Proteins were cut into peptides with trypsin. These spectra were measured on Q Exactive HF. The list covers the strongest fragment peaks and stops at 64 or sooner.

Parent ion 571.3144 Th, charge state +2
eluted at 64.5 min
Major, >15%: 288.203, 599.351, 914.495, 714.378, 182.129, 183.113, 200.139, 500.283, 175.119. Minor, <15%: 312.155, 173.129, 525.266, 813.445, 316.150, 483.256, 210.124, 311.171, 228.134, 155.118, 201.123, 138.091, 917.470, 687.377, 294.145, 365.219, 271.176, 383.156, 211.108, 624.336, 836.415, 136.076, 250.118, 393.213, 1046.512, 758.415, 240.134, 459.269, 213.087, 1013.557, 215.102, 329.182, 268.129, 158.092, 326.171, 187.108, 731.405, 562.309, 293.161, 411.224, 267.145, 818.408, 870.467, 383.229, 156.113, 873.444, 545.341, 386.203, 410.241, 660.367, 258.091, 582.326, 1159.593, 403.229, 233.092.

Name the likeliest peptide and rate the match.
1. QVTVDVPDIR | 0.99

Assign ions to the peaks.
{"y(2)": 288.203, "y(5)": 599.351, "y(8)": 914.495, "y(6)": 714.378, "int. VT-H2O": 183.113, "a(2)": 200.139, "y(4)": 500.283, "y(1)": 175.119, "b(3)-NH3": 312.155, "int. VT-CO": 173.129, "b(5)-H2O": 525.266, "y(7)": 813.445, "int. TVD": 316.150, "y(4)-NH3": 483.256, "b(2)-H2O": 210.124, "b(3)-H2O": 311.171, "b(2)": 228.134, "int. VT": 201.123, "y(2)-NH3": 271.176, "b(2)-NH3": 211.108, "b(6)-H2O": 624.336, "b(8)-H2O": 836.415, "int. PD": 213.087, "y(9)": 1013.557, "int. VD": 215.102, "b(3)": 329.182, "y(1)-NH3": 158.092, "int. PDI": 326.171, "int. VD-CO": 187.108, "precursor-H2O^2": 562.309, "b(4)-NH3": 411.224, "y(3)-NH3": 386.203, "b(4)-H2O": 410.241, "y(5)-NH3": 582.326, "y(3)": 403.229}

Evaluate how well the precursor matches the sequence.
The calculated m/z equals 571.3142; accordingly, the error equals +0.3 ppm.

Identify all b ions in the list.
b2 and b3.

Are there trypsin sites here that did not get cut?
No.

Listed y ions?
y1, y2, y3, y4, y5, y6, y7, y8 and y9.